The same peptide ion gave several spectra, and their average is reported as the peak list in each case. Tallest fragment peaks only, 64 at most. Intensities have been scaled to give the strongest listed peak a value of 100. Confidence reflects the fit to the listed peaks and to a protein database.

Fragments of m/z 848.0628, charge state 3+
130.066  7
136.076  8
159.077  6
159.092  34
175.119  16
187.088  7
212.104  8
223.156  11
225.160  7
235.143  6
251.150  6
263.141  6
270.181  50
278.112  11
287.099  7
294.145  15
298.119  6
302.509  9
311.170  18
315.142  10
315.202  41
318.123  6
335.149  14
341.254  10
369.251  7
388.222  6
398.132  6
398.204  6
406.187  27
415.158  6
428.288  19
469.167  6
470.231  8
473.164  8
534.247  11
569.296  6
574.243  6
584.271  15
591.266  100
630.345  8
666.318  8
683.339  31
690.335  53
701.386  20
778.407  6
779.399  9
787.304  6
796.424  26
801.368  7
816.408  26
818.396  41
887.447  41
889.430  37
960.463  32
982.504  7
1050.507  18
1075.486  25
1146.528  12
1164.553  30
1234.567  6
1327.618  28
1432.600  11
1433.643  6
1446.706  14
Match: NPVSGEVLWQGNDADAAQVGQAC[+57.0215]R (prob. 99%)
Modified residues: carbamidomethylation on C23 | Elemental formula: C105H164N34O38S | Share of listed intensity explained: 58% | Bond coverage: 19 of 23 | Order not shown by the fragments: N1-P2, G5-E6, G11-D13
Labelled peaks: imm W = 159.092 | y1 = 175.119 | b2 = 212.104 | int. GND = 287.099 | b3-NH3 = 294.145 | b3 = 311.170 | int. WQ = 315.142 | y2-NH3 = 318.123 | y2 = 335.149 | b4 = 398.204 | y3 = 406.187 | int. QGND = 415.158 | int. PVSGE = 470.231 | y4 = 534.247 | int. PVSGEV = 569.296 | y5-NH3 = 574.243 | b6 = 584.271 | y5 = 591.266 | b7-NH3 = 666.318 | b7 = 683.339 | y6 = 690.335 | b8-H2O = 778.407 | b8-NH3 = 779.399 | b8 = 796.424 | y7-NH3 = 801.368 | y7 = 818.396 | y8 = 889.430 | y9 = 960.463 | b9 = 982.504 | y10 = 1075.486 | y11 = 1146.528 | y14 = 1432.600

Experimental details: The sample originates from Escherichia coli. The technique used to fragment the peptides was HCD.